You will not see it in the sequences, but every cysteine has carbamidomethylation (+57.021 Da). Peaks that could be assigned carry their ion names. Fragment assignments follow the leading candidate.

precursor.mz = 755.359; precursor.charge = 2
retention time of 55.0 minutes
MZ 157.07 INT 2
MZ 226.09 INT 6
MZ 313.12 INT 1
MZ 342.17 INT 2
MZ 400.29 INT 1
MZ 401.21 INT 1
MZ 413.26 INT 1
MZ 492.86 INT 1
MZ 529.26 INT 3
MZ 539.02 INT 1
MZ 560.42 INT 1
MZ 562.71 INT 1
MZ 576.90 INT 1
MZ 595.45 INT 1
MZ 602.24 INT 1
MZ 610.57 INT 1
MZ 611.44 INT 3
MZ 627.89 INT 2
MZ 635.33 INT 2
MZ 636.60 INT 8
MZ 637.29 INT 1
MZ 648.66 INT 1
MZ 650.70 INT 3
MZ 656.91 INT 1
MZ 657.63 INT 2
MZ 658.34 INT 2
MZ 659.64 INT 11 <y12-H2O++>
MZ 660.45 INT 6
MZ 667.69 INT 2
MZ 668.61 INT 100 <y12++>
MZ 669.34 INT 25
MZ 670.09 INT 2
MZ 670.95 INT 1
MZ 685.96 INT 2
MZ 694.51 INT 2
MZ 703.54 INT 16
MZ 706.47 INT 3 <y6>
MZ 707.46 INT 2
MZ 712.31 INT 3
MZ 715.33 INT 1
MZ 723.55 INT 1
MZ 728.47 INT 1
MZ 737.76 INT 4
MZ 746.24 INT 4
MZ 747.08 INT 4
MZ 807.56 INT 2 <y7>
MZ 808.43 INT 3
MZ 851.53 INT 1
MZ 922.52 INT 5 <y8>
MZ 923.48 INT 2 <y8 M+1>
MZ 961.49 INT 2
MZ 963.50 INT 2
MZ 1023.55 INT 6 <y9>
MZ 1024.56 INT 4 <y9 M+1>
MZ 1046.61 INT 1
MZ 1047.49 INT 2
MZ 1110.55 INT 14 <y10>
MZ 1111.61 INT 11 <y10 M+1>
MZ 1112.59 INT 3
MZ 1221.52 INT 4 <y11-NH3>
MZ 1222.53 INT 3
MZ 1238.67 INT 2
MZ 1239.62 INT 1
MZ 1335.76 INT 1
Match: SSPQSTDTAM[+15.9949]DLLK, probability 99%
PTMs: oxidation on M10; Theoretical neutral mass: 1508.7028 Da; Cleavages seen: 6 of 13; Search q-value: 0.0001; Neutral mass: 1508.703 Da; Stretches of unproven order: P3-Q4, A9-K14

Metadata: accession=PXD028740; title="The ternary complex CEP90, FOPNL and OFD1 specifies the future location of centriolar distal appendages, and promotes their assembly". The sample was prepared from Homo sapiens. Recorded for this sample: strain: HEK293 Flp-In T-REx; material: centrosome-nucleus complexes; extract: streptavidin pull-down (BioID). The protein sample was treated with trypsin for digestion. Tandem mass spectra were obtained on Orbitrap Fusion by means of CID fragmentation. Fragments were measured at unit resolution, so match them within 0.5 m/z.